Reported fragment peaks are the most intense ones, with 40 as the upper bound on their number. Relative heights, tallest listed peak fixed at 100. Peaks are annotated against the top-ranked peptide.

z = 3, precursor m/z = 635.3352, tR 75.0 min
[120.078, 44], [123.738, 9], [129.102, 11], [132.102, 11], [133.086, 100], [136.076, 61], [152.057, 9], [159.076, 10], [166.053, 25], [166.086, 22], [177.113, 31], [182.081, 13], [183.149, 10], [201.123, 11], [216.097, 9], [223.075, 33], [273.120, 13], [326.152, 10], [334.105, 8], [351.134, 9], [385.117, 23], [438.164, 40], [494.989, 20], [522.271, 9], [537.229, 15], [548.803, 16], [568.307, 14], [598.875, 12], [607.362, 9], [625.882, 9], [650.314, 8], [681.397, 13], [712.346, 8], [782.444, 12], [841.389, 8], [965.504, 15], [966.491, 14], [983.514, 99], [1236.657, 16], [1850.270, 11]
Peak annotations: y1 166.053; y2 223.075; y3 351.134; y4 438.164; y5 537.229; y6 650.314; b6 568.307; b7 681.397; b8 782.444; b10 983.514; y2-CH4SO 159.076; y3-NH3 334.105; b10-H2O 965.504; b10-NH3 966.491; b13-H2O 1236.657; a2 183.149; int SL 201.123; int SQ 216.097; int SQG 273.120
Rank 1: LPVGSNLTSNLASLVSQGM(ox)
Chance of being right: 99%
PTMs: oxidation on M19
Calculated mass: 1902.9721 Da
Share of listed intensity explained: 46%
Backbone bonds with an ion: 10 of 18
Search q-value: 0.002
Protein match: Reticulophagy regulator 3 (RETREG3, Q86VR2)
Species: Homo sapiens
Observed mass: 1902.984 Da

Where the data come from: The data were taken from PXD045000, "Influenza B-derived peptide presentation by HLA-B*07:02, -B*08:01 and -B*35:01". The sample is from Homo sapiens. The study identifies influenza B virus peptides presented by HLA-B*07:02, -B*08:01 and -B*35:01, using C1R B-lymphoblastoid cells transfected with each allele, infected with influenza B or left uninfected, and profiling HLA class I immunopeptidomes. This deposit holds the uninfected C1R.B*07:02 and C1R.B*35:01 samples, each split into 9 peptide fraction pools. Sample details: strain: C1R.B*35:01; material: B-lymphoblastoid cells; genotype: transfected with HLA-B*35:01; treatment: uninfected; extract: HLA class I peptides immunopurified with W6/32 antibody; fraction: pool 8. Undigested sample; no protease applied. Spectra were acquired on Q Exactive.